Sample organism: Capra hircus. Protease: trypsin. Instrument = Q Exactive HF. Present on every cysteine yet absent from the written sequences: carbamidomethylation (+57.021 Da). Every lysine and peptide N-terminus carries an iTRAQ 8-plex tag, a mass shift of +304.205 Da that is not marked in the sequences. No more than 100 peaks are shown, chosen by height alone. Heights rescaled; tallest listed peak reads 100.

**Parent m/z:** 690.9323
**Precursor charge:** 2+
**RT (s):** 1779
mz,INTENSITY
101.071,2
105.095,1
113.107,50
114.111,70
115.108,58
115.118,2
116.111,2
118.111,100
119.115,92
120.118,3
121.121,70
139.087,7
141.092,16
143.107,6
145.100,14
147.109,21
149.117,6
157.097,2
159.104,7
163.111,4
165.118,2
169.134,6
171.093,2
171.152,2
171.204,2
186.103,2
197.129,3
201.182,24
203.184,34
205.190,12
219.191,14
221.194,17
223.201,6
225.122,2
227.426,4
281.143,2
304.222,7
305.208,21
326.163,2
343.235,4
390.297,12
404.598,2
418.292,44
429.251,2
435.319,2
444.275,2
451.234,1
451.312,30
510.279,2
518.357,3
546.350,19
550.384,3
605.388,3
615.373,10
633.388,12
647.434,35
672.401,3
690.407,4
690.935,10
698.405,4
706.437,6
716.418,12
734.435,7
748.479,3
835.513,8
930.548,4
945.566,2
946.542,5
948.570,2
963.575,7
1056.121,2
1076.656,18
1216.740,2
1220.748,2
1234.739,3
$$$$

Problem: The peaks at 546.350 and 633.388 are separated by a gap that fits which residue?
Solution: The step is 87.038; serine (S) has residue mass 87.032 and matches it.

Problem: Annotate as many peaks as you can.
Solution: y1 +K at 451.312; y2 +V at 550.384; y3 +P at 647.434; y4 +T at 748.479; y5 +S at 835.513; y6 +Q at 963.575; b1 +I at 418.292; b2 +Q at 546.350; b3 +S at 633.388; b4 +T at 734.435; b6 +PV at 930.548; y6-18 at 945.566; y6-17 at 946.542; b3-18 at 615.373; b4-18 at 716.418; a1 at 390.297; a2 at 518.357; a3 at 605.388; a4 at 706.437; precursor^2 at 690.935; PV-28 internal at 169.134; PV internal at 197.129; Q immonium at 101.071; whole tag at 305.208; reporter ion at 113.107; reporter ion at 114.111; reporter ion at 115.108; reporter ion at 115.118; reporter ion at 116.111; reporter ion at 118.111; reporter ion at 119.115; reporter ion at 120.118; reporter ion at 121.121

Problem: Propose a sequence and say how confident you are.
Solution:
1. IQSTPVK 0.99

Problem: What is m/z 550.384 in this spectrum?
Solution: m/z 550.384: y2, the last 2 residues (VK), charge 1+.

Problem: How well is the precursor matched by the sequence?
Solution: Calculated m/z 690.9372 implies an error of -7.0 ppm.